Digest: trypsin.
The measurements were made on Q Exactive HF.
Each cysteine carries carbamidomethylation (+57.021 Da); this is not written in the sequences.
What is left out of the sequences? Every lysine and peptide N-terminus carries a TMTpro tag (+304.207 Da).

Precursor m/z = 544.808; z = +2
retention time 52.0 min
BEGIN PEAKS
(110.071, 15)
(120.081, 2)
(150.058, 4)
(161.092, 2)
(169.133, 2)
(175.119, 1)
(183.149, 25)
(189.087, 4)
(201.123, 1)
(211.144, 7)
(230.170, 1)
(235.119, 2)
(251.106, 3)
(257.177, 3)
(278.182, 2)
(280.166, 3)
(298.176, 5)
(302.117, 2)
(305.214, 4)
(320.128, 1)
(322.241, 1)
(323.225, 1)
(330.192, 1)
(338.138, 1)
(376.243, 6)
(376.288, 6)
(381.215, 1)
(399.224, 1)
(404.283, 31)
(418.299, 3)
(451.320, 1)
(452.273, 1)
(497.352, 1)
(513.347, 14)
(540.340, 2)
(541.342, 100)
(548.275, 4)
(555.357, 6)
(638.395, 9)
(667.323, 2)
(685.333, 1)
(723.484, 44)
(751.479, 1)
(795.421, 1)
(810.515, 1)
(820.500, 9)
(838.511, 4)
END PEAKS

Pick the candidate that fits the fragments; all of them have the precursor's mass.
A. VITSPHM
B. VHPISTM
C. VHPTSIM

Option B, VHPISTM.

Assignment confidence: 99%
Labelled peaks:
| m/z | ion |
|---|---|
| 150.058 | y1 +M |
| 251.106 | y2 +T |
| 338.138 | y3 +S |
| 548.275 | y5 +PI |
| 685.333 | y6 +H |
| 404.283 | b1 +V |
| 541.342 | b2 +H |
| 638.395 | b3 +P |
| 751.479 | b4 +I |
| 376.243 | b4²⁺ |
| 838.511 | b5 +S |
| 320.128 | y3-H2O |
| 667.323 | y6-H2O |
| 820.500 | b5-H2O |
| 376.288 | a1 |
| 513.347 | a2 |
| 723.484 | a4 |
| 810.515 | a5 |
| 161.092 | internal ST-CO |
| 183.149 | internal PI-CO |
| 189.087 | internal ST |
| 201.123 | internal IS |
| 211.144 | internal PI |
| 235.119 | internal HP |
| 280.166 | internal PIS-H2O |
| 298.176 | internal PIS |
| 399.224 | internal PIST |
| 110.071 | imm H |
| 305.214 | tag ion |